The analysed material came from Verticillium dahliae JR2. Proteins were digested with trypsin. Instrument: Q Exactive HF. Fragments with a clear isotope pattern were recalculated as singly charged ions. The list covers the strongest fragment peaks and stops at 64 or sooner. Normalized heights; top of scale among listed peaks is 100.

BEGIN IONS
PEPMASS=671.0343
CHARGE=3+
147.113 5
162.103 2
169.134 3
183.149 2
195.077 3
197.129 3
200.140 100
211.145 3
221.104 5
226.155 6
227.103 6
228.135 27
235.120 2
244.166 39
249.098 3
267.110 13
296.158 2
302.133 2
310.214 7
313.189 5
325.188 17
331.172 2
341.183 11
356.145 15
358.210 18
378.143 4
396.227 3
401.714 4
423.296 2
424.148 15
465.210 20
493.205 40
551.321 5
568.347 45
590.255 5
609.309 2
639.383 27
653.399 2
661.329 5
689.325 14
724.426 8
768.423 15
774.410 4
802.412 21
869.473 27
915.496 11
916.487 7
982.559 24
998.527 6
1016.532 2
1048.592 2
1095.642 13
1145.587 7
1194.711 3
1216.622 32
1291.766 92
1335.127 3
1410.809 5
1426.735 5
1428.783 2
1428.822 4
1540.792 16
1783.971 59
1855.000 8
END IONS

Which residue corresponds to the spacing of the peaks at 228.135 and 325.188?
The match is proline (P): gap 97.053, residue mass 97.053.

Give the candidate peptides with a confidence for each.
[Carbamidomethyl]-VAPEEHPVLLTEAPINPK
Posterior probability: 90%

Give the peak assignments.
147.113 y1, 169.134 int(PV-CO), 183.149 int(PI-CO), 197.129 int(PV), 200.140 a2, 211.145 int(PI), 226.155 y2-H2O, 227.103 int(PE), 228.135 b2, 235.120 int(HP), 244.166 y2, 249.098 int(EH-H2O), 267.110 int(EH), 302.133 int(TEA), 310.214 int(PVL), 325.188 b3, 341.183 y3-NH3, 356.145 int(PEE), 358.210 y3, 396.227 int(APIN), 423.296 int(PVLL), 493.205 int(PEEH), 551.321 y5-NH3, 568.347 y5, 590.255 int(PEEHP), 639.383 y6, 689.325 int(PEEHPV), 768.423 y7, 869.473 y8, 982.559 y9, 1095.642 y10, 1194.711 y11, 1291.766 y12, 1410.809 y13-H2O, 1428.822 y13, 1540.792 b14, 1783.971 y16, 1855.000 y17

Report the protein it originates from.
Actin (VDGE_20590, A0A444S7D1), residues 96 to 113 (other genes whose proteins hold it: 1).

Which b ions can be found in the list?
b2, b3 and b14.

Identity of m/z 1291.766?
Peak m/z 1291.766 -> y12: the last 12 residues (PVLLTEAPINPK), charge 1+.

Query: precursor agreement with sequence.
Computed m/z 671.0335, giving +1.2 ppm error.